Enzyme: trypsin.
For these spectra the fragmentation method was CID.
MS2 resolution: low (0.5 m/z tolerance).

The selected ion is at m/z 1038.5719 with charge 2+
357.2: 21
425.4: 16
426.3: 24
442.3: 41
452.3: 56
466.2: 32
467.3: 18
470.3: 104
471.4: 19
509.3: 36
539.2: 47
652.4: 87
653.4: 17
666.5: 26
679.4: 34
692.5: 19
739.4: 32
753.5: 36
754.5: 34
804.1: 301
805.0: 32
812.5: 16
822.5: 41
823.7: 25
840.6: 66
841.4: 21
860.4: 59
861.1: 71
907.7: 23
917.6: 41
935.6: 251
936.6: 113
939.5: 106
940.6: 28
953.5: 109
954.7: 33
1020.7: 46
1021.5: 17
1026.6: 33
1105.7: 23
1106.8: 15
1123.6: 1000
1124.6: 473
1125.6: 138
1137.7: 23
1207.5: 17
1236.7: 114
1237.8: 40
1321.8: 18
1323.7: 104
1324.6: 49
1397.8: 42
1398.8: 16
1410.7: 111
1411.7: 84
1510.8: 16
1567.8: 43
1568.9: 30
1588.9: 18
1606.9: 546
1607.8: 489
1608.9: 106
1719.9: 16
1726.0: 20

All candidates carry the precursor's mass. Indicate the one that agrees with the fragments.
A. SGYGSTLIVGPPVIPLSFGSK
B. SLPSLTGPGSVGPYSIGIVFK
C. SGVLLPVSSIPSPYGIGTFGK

Selected: C, SGVLLPVSSIPSPYGIGTFGK. Matched b and y ion counts: 4 for A, 3 for B and 23 for C.

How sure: 0.99
Matched peaks:
- 357.2: b4
- 442.3: a5
- 470.3: b5
- 471.4: b5 isotope
- 509.3: y5
- 539.2: a6
- 666.5: b7
- 679.4: y7
- 753.5: b8
- 804.1: y16 2+
- 822.5: b9-H2O
- 823.7: b9-H2O isotope
- 840.6: b9
- 841.4: b9 isotope
- 860.4: y17 2+
- 935.6: b10-H2O
- 936.6: b10-H2O isotope
- 939.5: y9
- 940.6: y9 isotope
- 953.5: b10
- 954.7: b10 isotope
- 1026.6: y10
- 1105.7: y11-H2O
- 1106.8: y11-H2O isotope
- 1123.6: y11
- 1124.6: y11 isotope
- 1137.7: b12
- 1236.7: y12
- 1237.8: y12 isotope
- 1323.7: y13
- 1324.6: y13 isotope
- 1397.8: b14
- 1398.8: b14 isotope
- 1410.7: y14
- 1411.7: y14 isotope
- 1567.8: b16
- 1568.9: b16 isotope
- 1606.9: y16
- 1607.8: y16 isotope
- 1726.0: b18